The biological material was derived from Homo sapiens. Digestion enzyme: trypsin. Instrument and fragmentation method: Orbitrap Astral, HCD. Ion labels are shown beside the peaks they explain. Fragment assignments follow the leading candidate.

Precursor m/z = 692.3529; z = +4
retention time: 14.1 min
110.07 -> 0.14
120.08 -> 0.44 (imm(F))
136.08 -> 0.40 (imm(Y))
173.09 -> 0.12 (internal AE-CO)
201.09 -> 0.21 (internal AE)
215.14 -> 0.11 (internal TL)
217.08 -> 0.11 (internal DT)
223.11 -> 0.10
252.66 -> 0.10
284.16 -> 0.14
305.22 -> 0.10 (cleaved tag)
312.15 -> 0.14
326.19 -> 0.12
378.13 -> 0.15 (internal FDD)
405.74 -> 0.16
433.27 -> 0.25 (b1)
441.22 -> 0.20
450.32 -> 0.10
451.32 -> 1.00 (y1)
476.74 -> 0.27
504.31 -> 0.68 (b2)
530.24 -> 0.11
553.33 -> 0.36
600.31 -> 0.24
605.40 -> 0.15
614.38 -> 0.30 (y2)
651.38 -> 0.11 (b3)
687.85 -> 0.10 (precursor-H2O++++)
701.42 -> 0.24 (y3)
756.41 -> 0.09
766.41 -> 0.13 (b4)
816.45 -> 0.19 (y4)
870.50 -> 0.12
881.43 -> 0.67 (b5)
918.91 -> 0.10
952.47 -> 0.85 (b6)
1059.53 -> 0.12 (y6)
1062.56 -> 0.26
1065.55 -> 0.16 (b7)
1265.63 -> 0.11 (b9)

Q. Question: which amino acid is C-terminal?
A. Lysine (K)

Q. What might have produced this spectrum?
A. [+304.2071]-QAFDDAIAELDTLNEDSYK[+304.2071] [confident]